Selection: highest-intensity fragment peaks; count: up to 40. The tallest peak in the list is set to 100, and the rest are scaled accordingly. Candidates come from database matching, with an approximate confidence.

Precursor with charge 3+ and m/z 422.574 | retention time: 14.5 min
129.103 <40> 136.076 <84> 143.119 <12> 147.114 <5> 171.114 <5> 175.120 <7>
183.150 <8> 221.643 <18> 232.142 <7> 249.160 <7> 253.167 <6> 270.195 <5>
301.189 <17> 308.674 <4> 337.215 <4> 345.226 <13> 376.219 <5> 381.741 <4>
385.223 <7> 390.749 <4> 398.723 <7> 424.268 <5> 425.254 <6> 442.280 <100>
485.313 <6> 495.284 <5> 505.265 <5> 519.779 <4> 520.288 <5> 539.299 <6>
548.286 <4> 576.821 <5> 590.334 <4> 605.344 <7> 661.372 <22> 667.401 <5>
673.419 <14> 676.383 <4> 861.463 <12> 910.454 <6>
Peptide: LYKGQAYPLGR, 0.99
Mods: none
Calculated monoisotopic mass: 1264.6928 Da
Explained intensity: 66%
Precursor neutral mass: 1264.700 Da
Annotation: [(136.076, "Y immonium"), (143.119, "int. LG-CO"), (171.114, "int. LG"), (175.120, "y1"), (221.643, "y4^2+"), (232.142, "y2"), (249.160, "a2"), (345.226, "y3"), (385.223, "int. KGQA"), (425.254, "y4-NH3"), (442.280, "y4"), (495.284, "y9^2+"), (576.821, "y10^2+"), (590.334, "b5"), (605.344, "y5"), (661.372, "b6"), (676.383, "y6"), (861.463, "y8")]
Further peaks fit a co-eluting peptide: LRPGDKLALPGK, charge 3, m/z 422.27; its peaks: y1 147.114, b2 270.195, y3 301.189, b4 424.268, y5 485.313, b5 539.299

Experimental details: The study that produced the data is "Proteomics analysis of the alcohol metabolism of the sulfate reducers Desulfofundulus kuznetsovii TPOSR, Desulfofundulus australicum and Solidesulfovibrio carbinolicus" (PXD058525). The proteins had been digested by trypsin. The mass spectrometer used was Orbitrap Exploris 480, with HCD as the fragmentation method.